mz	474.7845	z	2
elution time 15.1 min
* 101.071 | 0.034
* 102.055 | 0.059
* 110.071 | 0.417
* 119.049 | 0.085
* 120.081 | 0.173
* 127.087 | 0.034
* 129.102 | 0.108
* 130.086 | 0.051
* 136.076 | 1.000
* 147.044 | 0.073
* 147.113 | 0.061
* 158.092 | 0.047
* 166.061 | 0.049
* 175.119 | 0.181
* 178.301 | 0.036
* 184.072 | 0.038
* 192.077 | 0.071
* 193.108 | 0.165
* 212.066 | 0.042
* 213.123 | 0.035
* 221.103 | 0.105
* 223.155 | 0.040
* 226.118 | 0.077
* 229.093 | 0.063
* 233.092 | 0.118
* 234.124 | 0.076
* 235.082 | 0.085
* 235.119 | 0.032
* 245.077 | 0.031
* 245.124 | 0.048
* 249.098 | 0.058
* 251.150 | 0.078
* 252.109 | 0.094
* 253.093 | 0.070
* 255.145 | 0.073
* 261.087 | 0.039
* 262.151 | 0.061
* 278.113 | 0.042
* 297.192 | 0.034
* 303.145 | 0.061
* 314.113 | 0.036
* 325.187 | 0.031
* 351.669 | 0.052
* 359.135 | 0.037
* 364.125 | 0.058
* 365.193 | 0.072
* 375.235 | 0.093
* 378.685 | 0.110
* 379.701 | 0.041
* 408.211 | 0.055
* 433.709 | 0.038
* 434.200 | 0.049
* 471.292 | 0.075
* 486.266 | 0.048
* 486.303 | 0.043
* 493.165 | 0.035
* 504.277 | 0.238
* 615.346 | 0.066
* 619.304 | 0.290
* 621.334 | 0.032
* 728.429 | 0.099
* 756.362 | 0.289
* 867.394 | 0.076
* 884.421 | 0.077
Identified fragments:
| m/z | ion |
|---|---|
| 110.071 | imm H |
| 129.102 | y1-H2O |
| 130.086 | y1-NH3 |
| 147.113 | y1 |
| 235.082 | b2-NH3 |
| 252.109 | b2 |
| 365.193 | b3 |
| 471.292 | y5 |
Assignment: NHLLPGAVK
Chance of being right: 0.30
Competing matches: TTRKSLSR (0.05); none of these (0.65)
The fragments do not clearly separate these candidates.
Precursor neutral mass: 947.554 Da

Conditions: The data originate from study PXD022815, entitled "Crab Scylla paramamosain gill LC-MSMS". Derived from Scylla paramamosain. Proteolytic enzyme: trypsin. The peptide ions were fragmented by HCD; the mass spectrometer was Orbitrap Fusion Lumos.